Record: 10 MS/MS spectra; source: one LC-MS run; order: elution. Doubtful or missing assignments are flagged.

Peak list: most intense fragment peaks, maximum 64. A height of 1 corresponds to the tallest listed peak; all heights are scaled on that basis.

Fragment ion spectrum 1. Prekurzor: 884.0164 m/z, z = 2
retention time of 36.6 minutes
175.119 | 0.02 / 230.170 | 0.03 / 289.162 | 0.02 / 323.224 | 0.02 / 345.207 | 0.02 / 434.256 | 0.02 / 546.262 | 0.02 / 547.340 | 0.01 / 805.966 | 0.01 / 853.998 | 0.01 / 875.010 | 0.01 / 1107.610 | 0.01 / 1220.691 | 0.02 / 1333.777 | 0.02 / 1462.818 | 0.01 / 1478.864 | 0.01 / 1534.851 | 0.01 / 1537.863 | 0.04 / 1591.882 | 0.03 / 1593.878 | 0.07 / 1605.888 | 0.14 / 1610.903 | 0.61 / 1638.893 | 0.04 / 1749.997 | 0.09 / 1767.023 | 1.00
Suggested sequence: [TMTpro]-EILK[TMTpro]EQENR (confidence 0.90)
Fragment ions: 175.119 y(1) | 289.162 y(2) | 434.256 b(1) | 546.262 y(4) | 547.340 b(2) | 875.010 parent-18(2+) | 1107.610 y(6) | 1220.691 y(7) | 1333.777 y(8) | 1478.864 b(7) | 1767.023 parent

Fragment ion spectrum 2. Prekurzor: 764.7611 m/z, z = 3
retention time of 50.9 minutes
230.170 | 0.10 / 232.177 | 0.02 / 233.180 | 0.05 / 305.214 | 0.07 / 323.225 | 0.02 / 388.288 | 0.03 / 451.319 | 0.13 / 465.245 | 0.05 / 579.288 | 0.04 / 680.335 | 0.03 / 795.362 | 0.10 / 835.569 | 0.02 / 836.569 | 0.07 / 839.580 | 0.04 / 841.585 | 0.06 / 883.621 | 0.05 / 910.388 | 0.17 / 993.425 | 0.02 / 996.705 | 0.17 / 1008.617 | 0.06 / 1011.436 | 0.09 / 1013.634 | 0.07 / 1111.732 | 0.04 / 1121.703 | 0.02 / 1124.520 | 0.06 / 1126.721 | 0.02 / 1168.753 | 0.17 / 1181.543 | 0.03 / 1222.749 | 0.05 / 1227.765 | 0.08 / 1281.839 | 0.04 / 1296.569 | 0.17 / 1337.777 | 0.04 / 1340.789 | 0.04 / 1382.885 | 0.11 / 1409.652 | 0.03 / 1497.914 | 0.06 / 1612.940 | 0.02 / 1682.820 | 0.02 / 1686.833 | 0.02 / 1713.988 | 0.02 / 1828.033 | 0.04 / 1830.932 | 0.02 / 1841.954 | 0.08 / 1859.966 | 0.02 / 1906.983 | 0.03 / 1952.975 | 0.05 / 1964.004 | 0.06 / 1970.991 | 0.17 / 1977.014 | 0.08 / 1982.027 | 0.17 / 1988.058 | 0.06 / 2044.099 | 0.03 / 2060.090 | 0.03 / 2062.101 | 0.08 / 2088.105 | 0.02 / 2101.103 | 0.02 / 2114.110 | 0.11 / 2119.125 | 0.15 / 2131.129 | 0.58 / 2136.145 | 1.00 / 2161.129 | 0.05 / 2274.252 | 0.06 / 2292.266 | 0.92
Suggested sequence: [TMTpro]-C[Carbamidomethyl]NTDDTIGDLK[TMTpro]K[TMTpro] (confidence 0.99)
Organism: Rattus norvegicus
Fragment ions: 305.214 cleaved tag | 451.319 y(1) | 465.245 b(1) | 579.288 b(2) | 680.335 b(3) | 795.362 b(4) | 883.621 y(2) | 910.388 b(5) | 993.425 b(6)-18 | 996.705 y(3) | 1011.436 b(6) | 1111.732 y(4) | 1124.520 b(7) | 1168.753 y(5) | 1181.543 b(8) | 1281.839 y(6) | 1296.569 b(9) | 1382.885 y(7) | 1409.652 b(10) | 1497.914 y(8) | 1612.940 y(9) | 1713.988 y(10) | 1828.033 y(11) | 1841.954 b(11) | 2292.266 parent

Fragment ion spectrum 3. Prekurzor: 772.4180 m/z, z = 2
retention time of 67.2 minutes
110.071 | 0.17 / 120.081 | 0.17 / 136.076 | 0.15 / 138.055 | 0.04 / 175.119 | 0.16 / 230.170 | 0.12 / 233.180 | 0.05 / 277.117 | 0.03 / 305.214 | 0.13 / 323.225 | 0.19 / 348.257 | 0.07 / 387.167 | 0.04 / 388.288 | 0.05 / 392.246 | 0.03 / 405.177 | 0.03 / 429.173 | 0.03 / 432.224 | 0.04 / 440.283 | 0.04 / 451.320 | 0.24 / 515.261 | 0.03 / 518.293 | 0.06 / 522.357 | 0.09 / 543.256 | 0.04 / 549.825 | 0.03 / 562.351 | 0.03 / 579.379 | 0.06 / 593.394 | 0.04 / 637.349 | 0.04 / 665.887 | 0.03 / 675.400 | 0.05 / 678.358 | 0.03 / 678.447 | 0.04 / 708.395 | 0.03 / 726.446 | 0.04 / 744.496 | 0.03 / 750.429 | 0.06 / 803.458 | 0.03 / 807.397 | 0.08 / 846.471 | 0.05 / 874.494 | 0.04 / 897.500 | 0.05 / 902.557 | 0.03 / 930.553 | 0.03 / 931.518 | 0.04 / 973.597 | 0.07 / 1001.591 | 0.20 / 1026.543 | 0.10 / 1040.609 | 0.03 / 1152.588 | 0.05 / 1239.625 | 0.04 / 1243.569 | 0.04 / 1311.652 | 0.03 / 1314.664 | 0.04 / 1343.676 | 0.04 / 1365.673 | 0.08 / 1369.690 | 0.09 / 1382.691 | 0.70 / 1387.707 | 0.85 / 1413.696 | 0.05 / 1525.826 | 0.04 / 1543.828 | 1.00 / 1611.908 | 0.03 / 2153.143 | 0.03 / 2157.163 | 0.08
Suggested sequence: [TMTpro]-SSASLFEITER (confidence 0.90)
Fragment ions: 120.081 F immonium | 175.119 y(1) | 305.214 cleaved tag | 392.246 b(1) | 518.293 y(4) | 637.349 b(4) | 750.429 b(5) | 897.500 b(6) | 1026.543 b(7) | 1152.588 y(10) | 1543.828 parent

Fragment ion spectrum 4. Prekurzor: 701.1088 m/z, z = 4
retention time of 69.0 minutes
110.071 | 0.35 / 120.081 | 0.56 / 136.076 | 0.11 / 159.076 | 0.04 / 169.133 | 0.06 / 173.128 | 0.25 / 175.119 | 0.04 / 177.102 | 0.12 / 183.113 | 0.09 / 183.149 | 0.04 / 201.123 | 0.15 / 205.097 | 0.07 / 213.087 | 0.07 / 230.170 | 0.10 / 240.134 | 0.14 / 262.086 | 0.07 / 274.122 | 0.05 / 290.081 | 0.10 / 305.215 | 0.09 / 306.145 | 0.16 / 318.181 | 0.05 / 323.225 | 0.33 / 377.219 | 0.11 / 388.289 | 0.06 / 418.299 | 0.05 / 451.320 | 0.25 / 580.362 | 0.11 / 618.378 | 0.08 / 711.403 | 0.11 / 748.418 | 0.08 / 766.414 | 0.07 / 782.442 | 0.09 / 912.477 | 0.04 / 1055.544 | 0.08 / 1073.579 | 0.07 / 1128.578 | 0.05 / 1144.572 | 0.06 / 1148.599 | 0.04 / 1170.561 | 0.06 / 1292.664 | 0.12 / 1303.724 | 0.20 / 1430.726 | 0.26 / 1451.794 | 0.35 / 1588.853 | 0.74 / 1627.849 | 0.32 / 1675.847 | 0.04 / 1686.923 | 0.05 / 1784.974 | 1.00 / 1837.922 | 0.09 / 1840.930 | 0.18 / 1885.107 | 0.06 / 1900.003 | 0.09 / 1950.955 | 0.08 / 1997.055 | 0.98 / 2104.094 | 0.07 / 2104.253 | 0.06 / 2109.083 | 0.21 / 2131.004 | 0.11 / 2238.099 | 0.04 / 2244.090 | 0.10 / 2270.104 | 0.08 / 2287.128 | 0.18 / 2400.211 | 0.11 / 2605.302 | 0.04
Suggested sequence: [TMTpro]-VTGFLC[Carbamidomethyl]EPDPVHFSEAMEK[TMTpro] (confidence 0.60)
Fragment ions: 110.071 H immonium | 120.081 F immonium | 305.215 cleaved tag | 451.320 y(1) | 580.362 y(2) | 711.403 y(3) | 782.442 y(4) | 1128.578 y(7)-17

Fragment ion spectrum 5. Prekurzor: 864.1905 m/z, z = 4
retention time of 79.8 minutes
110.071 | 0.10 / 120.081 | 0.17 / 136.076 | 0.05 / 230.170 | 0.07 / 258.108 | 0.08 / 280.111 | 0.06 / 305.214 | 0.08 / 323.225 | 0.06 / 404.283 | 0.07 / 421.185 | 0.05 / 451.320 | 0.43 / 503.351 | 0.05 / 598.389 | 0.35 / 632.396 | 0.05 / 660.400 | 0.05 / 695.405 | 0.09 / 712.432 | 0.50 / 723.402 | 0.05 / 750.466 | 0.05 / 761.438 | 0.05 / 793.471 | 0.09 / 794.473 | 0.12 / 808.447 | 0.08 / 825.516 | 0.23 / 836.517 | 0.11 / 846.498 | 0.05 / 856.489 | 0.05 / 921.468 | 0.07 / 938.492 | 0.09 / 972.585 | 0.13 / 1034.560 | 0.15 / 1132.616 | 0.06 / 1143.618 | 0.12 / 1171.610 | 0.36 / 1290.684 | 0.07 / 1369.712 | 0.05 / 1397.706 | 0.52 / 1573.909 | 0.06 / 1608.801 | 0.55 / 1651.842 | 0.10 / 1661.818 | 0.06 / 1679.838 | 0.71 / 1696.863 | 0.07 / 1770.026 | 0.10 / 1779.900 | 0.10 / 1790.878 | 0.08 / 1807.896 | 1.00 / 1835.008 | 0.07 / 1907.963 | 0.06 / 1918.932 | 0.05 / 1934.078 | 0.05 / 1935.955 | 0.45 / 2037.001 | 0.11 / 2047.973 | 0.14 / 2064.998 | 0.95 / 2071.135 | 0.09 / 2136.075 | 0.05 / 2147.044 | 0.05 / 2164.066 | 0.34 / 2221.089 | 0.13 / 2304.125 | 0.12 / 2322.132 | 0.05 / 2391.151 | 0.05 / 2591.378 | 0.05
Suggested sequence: [TMTpro]-VVEEC[Carbamidomethyl]LHPEPNAQQEVGTC[Carbamidomethyl]FLNFK[TMTpro] (confidence 0.99)
Organism: Rattus norvegicus
Fragment ions: 110.071 H immonium | 120.081 F immonium | 258.108 int QE | 305.214 cleaved tag | 404.283 b(1) | 451.320 y(1) | 503.351 b(2) | 598.389 y(2) | 632.396 b(3) | 695.405 y(3)-17 | 712.432 y(3) | 761.438 b(4) | 825.516 y(4) | 921.468 b(5) | 972.585 y(5) | 1034.560 b(6) | 1132.616 y(6) | 1143.618 a(7) | 1171.610 b(7) | 1290.684 y(8) | 1369.712 a(9) | 1397.706 b(9) | 1608.801 b(11) | 1651.842 a(12) | 1661.818 b(12)-18 | 1679.838 b(12) | 1779.900 a(13) | 1790.878 b(13)-17 | 1807.896 b(13) | 1907.963 a(14) | 1918.932 b(14)-17 | 1935.955 b(14) | 2037.001 a(15) | 2047.973 b(15)-17 | 2064.998 b(15) | 2136.075 a(16) | 2147.044 b(16)-17 | 2164.066 b(16) | 2221.089 b(17) | 2304.125 b(18)-18 | 2322.132 b(18)

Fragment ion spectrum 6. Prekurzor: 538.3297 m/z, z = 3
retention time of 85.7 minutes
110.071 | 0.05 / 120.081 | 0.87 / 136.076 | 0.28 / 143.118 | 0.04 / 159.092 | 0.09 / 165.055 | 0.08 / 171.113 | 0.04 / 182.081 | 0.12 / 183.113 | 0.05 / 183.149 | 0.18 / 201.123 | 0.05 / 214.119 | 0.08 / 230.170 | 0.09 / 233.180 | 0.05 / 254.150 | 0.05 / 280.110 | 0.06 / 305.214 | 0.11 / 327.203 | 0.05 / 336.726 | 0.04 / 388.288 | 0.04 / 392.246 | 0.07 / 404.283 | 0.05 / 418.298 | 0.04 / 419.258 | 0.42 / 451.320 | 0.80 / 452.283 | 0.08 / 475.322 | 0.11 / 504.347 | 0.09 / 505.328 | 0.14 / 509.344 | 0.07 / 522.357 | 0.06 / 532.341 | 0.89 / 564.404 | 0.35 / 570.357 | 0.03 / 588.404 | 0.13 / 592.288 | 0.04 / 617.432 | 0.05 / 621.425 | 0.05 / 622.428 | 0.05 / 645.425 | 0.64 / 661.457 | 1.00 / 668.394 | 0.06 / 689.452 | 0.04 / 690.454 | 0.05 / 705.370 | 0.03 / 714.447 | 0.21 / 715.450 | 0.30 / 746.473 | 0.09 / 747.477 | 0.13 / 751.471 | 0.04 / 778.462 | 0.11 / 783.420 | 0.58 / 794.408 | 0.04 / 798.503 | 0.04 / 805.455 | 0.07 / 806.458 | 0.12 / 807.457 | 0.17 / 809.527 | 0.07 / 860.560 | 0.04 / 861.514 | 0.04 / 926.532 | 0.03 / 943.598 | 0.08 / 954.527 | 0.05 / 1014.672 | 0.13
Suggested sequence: [TMTpro]-NILC[Carbamidomethyl]FPIK[TMTpro] (confidence 0.99)
Organism: Rattus norvegicus
Fragment ions: 120.081 F immonium | 305.214 cleaved tag | 419.258 b(1) | 451.320 y(1) | 504.347 a(2) | 532.341 b(2) | 564.404 y(2) | 617.432 a(3) | 645.425 b(3) | 661.457 y(3) | 805.455 b(4)

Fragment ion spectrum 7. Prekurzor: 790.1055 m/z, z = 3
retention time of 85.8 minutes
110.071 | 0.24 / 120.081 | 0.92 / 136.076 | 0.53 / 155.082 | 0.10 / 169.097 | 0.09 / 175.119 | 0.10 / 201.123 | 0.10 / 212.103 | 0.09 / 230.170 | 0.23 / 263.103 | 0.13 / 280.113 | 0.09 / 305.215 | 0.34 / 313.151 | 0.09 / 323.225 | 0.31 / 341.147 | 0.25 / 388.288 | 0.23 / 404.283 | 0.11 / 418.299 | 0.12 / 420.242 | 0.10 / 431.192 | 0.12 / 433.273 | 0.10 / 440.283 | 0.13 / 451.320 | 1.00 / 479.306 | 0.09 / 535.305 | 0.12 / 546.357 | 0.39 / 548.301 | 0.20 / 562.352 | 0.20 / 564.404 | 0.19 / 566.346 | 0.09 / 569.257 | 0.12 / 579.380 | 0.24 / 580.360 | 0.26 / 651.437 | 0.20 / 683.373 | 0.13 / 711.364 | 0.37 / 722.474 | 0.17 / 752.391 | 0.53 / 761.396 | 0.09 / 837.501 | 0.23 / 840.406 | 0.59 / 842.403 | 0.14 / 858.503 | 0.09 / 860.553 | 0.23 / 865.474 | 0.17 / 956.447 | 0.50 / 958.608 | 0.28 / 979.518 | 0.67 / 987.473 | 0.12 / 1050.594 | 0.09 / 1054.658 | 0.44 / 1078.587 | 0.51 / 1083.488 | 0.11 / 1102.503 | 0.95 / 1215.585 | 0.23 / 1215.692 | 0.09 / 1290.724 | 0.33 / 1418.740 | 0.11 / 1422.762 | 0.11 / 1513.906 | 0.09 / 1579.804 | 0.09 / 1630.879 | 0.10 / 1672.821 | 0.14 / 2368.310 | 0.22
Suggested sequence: [TMTpro]-QGFDLNVPGGEIDASLK[TMTpro] (confidence 0.99)
Organism: Rattus norvegicus
Fragment ions: 120.081 F immonium | 212.103 int PGG | 305.215 cleaved tag | 341.147 int PGGE | 433.273 b(1) | 451.320 y(1) | 564.404 y(2) | 569.257 int PGGEID | 651.437 y(3) | 722.474 y(4) | 752.391 b(4) | 837.501 y(5) | 865.474 b(5) | 979.518 b(6) | 1050.594 a(7) | 1078.587 b(7) | 1290.724 y(10) | 2368.310 parent

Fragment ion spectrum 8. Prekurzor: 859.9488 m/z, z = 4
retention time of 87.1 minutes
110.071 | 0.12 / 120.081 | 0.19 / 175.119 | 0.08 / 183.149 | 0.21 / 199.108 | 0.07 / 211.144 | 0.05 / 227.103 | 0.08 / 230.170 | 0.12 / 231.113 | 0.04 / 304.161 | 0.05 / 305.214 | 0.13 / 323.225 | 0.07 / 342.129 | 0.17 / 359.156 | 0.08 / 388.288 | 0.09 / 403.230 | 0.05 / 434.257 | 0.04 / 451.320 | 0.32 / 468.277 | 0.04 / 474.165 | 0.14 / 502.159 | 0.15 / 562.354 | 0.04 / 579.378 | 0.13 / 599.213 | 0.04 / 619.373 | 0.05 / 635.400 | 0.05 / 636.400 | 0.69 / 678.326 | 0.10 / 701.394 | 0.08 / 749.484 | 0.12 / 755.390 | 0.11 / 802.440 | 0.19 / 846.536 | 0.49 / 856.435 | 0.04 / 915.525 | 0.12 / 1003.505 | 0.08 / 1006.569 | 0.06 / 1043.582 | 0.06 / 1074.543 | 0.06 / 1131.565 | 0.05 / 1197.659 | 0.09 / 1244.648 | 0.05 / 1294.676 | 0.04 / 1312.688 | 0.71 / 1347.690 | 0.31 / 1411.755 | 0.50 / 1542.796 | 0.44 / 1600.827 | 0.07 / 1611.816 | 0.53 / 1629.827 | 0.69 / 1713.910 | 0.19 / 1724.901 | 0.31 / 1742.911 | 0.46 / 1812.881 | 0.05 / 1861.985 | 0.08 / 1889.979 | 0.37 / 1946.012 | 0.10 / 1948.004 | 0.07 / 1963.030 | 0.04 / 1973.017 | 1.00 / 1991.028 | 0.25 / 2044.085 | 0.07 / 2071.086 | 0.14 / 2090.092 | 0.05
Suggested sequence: [TMTpro]-EEDSK[TMTpro]DVMSLFTVPEDC[Carbamidomethyl]PIGQK[TMTpro] (confidence 0.99)
Organism: Rattus norvegicus
Fragment ions: 120.081 F immonium | 183.149 int PI-28 | 199.108 int PE-28 | 211.144 int PI | 227.103 int PE | 305.214 cleaved tag | 342.129 int PED | 434.257 b(1) | 451.320 y(1) | 502.159 int PEDC[Carbamidomethyl] | 562.354 y(2)-17 | 579.378 y(2) | 599.213 int PEDC[Carbamidomethyl]P | 619.373 y(3)-17 | 636.400 y(3) | 678.326 b(3) | 749.484 y(4) | 846.536 y(5) | 1006.569 y(6) | 1197.659 b(5) | 1294.676 b(6)-18 | 1312.688 b(6) | 1347.690 y(9) | 1411.755 b(7) | 1542.796 b(8) | 1611.816 b(9)-18 | 1629.827 b(9) | 1724.901 b(10)-18 | 1742.911 b(10) | 1861.985 a(11) | 1889.979 b(11) | 1963.030 a(12) | 1973.017 b(12)-18 | 1991.028 b(12) | 2090.092 b(13)

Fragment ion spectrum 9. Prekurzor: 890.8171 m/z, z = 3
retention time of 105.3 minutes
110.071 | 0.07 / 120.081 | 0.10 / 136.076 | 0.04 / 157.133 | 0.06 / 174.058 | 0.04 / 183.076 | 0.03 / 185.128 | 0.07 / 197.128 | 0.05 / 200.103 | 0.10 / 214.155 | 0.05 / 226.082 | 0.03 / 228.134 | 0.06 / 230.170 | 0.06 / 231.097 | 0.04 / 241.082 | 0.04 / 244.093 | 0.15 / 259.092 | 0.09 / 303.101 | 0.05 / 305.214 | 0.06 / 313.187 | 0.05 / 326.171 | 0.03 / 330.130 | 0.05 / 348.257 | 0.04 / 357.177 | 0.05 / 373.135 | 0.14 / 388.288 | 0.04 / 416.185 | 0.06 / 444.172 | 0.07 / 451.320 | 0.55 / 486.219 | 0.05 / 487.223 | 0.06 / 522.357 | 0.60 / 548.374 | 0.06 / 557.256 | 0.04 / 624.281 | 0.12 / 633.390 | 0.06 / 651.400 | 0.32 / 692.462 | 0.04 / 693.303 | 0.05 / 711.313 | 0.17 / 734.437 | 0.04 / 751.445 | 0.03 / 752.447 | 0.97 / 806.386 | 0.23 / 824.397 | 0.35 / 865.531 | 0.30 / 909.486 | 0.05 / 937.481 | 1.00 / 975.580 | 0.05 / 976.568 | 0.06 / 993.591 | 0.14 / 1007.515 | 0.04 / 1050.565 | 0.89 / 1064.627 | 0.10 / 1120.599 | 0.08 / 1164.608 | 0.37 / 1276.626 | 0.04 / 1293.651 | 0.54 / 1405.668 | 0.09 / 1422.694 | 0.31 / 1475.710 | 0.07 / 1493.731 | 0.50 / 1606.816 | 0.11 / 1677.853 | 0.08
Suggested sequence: [Acetyl]-MELAHSLLLNEEALAQITEAK[TMTpro] (confidence 0.99)
Fragment ions: 110.071 H immonium | 157.133 int LA-28 | 174.058 b(1) | 185.128 int LA | 200.103 int AQ | 226.082 int NE-18 | 228.134 int LN | 231.097 int TE | 241.082 int EE-18 | 244.093 int NE | 259.092 int EE | 303.101 b(2) | 305.214 cleaved tag | 313.187 int LAQ | 330.130 int EEA | 357.177 int LNE | 373.135 int NEE | 416.185 b(3) | 444.172 int NEEA | 451.320 y(1) | 486.219 int LNEE | 487.223 b(4) | 522.357 y(2) | 624.281 b(5) | 633.390 y(3)-18 | 651.400 y(3) | 693.303 b(6)-18 | 711.313 b(6) | 734.437 y(4)-18 | 752.447 y(4) | 806.386 b(7)-18 | 824.397 b(7) | 865.531 y(5) | 909.486 a(8) | 937.481 b(8) | 975.580 y(6)-18 | 976.568 y(6)-17 | 993.591 y(6) | 1050.565 b(9) | 1064.627 y(7) | 1164.608 b(10) | 1276.626 b(11)-17 | 1293.651 b(11) | 1405.668 b(12)-17 | 1422.694 b(12) | 1475.710 b(13)-18 | 1493.731 b(13) | 1606.816 b(14) | 1677.853 b(15)

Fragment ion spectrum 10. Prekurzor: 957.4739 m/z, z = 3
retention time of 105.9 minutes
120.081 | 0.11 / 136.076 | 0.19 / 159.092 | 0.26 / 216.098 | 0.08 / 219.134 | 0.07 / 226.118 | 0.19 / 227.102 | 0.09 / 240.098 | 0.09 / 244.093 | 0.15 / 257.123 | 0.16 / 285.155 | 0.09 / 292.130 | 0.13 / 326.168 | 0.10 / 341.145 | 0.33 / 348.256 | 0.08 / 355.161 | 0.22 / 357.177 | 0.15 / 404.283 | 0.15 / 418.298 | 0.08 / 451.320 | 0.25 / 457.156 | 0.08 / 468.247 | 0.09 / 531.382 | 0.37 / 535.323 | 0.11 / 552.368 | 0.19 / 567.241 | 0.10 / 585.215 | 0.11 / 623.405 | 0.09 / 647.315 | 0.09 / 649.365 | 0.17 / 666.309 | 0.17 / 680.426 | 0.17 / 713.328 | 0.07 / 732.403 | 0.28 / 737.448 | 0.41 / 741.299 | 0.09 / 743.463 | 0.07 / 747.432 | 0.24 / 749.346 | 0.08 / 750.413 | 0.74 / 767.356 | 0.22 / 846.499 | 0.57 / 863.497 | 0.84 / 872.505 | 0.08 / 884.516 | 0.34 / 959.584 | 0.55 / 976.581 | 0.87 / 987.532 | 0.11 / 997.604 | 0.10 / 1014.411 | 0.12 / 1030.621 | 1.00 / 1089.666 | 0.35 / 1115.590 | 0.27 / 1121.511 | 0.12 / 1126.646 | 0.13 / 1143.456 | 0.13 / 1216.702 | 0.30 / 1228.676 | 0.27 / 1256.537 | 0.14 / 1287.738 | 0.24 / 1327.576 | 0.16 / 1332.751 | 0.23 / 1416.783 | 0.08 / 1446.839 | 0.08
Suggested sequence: [TMTpro]-IIPDEDQLMAIALEC[Carbamidomethyl]IYNC[Carbamidomethyl]ER (confidence 0.90)
Fragment ions: 136.076 Y immonium | 418.298 b(1) | 531.382 b(2) | 741.299 y(5) | 743.463 b(4) | 872.505 b(5) | 987.532 b(6) | 1014.411 y(7) | 1115.590 b(7) | 1143.456 y(8) | 1228.676 b(8) | 1256.537 y(9) | 1327.576 y(10)

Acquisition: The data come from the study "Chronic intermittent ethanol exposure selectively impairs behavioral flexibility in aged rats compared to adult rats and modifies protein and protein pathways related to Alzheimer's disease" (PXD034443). Species: Rattus norvegicus. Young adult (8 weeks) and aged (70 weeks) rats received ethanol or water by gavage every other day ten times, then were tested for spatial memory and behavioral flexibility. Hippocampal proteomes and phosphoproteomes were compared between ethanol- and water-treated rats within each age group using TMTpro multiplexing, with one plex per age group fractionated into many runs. The sample: material: hippocampus; time: young adult (8 weeks old at start); tmt mix: ethanol gavage and water gavage rats; fraction: 24. Digestion was done with trypsin. The instrument used was Q Exactive HF.